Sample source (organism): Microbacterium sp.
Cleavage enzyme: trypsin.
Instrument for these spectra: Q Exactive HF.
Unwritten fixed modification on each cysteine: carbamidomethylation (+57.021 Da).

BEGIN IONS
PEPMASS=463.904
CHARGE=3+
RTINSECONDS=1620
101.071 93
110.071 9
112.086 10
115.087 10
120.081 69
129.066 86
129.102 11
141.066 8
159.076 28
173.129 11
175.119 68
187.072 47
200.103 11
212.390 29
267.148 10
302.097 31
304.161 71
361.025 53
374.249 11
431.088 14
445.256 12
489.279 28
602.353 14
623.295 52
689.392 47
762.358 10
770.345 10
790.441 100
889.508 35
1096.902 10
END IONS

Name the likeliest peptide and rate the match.
GAADGEVTSIDAKR (confidence 99%)

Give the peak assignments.
175.119 is y1; 374.249 is y3; 489.279 is y4; 602.353 is y5; 689.392 is y6; 790.441 is y7; 889.508 is y8; 445.256 is y8^2; 129.066 is b2; 200.103 is b3; 101.071 is a2; 159.076 is int AD-28; 187.072 is int AD; 302.097 is int DGE; 112.086 is Imm-R-17

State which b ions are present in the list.
b2 and b3.

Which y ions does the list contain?
y1, y3, y4, y5, y6, y7 and y8.

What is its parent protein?
PepSY domain-containing protein (PWF71_17220, A0AAJ6AN71, Microbacterium maritypicum), residues 168 to 181; it is shared, with other genes numbering 3.